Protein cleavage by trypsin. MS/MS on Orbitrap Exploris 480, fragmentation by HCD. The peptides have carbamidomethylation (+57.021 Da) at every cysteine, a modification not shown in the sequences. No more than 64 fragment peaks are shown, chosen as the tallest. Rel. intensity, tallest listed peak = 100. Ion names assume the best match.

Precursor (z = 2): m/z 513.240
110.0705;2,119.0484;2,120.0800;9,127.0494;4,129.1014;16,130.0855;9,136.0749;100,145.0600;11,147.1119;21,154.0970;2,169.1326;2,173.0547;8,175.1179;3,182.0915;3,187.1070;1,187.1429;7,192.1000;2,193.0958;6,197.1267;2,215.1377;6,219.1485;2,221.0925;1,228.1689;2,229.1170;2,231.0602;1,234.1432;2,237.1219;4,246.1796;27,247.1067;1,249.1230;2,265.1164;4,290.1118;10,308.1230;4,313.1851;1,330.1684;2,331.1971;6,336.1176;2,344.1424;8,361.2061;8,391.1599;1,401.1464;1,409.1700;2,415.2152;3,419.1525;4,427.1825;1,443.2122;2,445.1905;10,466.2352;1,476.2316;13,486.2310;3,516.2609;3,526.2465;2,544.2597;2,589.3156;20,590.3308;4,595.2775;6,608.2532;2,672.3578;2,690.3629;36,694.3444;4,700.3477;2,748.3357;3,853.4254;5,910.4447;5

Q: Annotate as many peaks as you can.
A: 147.11 (y(1) +K), 246.18 (y(2) +V), 361.21 (y(3) +D), 476.23 (y(4) +D), 589.32 (y(5) +L), 690.36 (y(6) +T), 853.43 (y(7) +Y), 910.44 (y(8) +G), 173.05 (b(2) +N[Deamidated]G), 336.12 (b(3) +Y), 129.10 (y(1)-H2O), 130.09 (y(1)-NH3), 228.17 (y(2)-H2O), 672.36 (y(6)-H2O), 419.15 (b(4)-H2O), 145.06 (a(2)), 308.12 (a(3)), 187.14 (internal TL-CO), 193.10 (internal GY-CO), 197.13 (internal TL-H2O), 215.14 (internal TL), 221.09 (internal GY), 229.12 (internal LD), 231.06 (internal DD), 237.12 (internal YT-CO), 247.11 (internal YT-H2O), 265.12 (internal YT), 344.14 (internal LDD), 443.21 (internal LDDV), 445.19 (internal TLDD), 136.07 (imm Y)

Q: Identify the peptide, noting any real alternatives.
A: N[Deamidated]GYTLDDVK (confidence 0.99)

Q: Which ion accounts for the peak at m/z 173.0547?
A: m/z 173.0547 is due to b(2), that is, the first 2 residues (NG), charge 1+.